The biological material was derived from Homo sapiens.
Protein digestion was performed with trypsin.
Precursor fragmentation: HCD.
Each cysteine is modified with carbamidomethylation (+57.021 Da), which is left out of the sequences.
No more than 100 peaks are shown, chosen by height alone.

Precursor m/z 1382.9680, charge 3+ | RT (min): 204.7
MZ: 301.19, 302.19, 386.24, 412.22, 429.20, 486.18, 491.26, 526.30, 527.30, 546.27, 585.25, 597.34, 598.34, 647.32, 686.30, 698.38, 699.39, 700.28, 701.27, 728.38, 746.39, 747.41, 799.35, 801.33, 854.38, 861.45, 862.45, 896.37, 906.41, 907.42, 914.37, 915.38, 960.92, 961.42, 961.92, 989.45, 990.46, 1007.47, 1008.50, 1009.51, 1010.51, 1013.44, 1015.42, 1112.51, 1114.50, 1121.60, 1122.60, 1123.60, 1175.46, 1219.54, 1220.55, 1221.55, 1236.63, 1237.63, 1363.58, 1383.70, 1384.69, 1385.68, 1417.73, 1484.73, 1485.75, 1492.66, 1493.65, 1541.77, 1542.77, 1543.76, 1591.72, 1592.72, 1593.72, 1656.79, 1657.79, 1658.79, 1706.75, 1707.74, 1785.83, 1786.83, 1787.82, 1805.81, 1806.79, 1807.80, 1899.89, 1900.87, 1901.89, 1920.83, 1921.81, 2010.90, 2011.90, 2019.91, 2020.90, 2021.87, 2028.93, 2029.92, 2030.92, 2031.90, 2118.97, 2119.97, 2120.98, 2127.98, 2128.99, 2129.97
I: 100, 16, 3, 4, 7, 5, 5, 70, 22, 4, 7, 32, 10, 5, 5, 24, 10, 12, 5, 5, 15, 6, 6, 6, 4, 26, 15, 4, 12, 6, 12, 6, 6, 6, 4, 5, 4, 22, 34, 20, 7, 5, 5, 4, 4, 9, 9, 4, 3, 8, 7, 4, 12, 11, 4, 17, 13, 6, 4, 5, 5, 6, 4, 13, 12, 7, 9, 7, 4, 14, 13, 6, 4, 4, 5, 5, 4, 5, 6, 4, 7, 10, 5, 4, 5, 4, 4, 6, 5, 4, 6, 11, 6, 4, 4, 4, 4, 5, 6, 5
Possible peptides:
  GKVTCTVCTPDGSEVDVDVVENEDGTFDIFYTAPQPGK: very high
Share of listed intensity explained: 80% | Protein: Filamin-A (FLNA, P21333) | Position in protein: 1682-1719 | Protein's organism: Homo sapiens
Explained peaks: y3+ = 301.19, y3+ M+1 = 302.19, b4+ = 386.24, y4-NH3+ = 412.22, VDVD internal = 429.20, PDGSE internal = 486.18, y5+ = 526.30, y5+ M+1 = 527.30, b5+ = 546.27, PDGSEV internal = 585.25, y6+ = 597.34, y6+ M+1 = 598.34, b6+ = 647.32, y7+ = 698.38, y7+ M+1 = 699.39, b7-H2O+ = 728.38, b7+ = 746.39, y8+ = 861.45, y8+ M+1 = 862.45, b8+ = 906.41, b8+ M+1 = 907.42, b18++ = 960.92, b18++ M+1 = 961.42, b18++ M+2 = 961.92, b9-H2O+ = 989.45, b9-H2O+ M+1 = 990.46, b9+ = 1007.47, y9+ = 1008.50, y9+ M+1 = 1009.51, y9+ M+2 = 1010.51, y10+ = 1121.60, y10+ M+1 = 1122.60, y10+ M+2 = 1123.60, b11+ = 1219.54, b11+ M+1 = 1220.55, b11+ M+2 = 1221.55, y11+ = 1236.63, y11+ M+1 = 1237.63, b13+ = 1363.58, y13+ = 1484.73, b14+ = 1492.66, y14+ = 1541.77, y14+ M+1 = 1542.77, y14+ M+2 = 1543.76, b15+ = 1591.72, b15+ M+1 = 1592.72, b15+ M+2 = 1593.72, y15+ = 1656.79, y15+ M+1 = 1657.79, y15+ M+2 = 1658.79, b16+ = 1706.75, y16+ = 1785.83, y16+ M+1 = 1786.83, b17+ = 1805.81, y17+ = 1899.89, b18+ = 1920.83, y18-H2O+ = 2010.90, y18-H2O+ M+1 = 2011.90, b19+ = 2019.91, b19+ M+1 = 2020.90, y18+ = 2028.93, y18+ M+1 = 2029.92, y18+ M+2 = 2030.92, y18+ M+3 = 2031.90, b20+ = 2118.97, b20+ M+1 = 2119.97, b20+ M+2 = 2120.98, y19+ = 2127.98, y19+ M+1 = 2128.99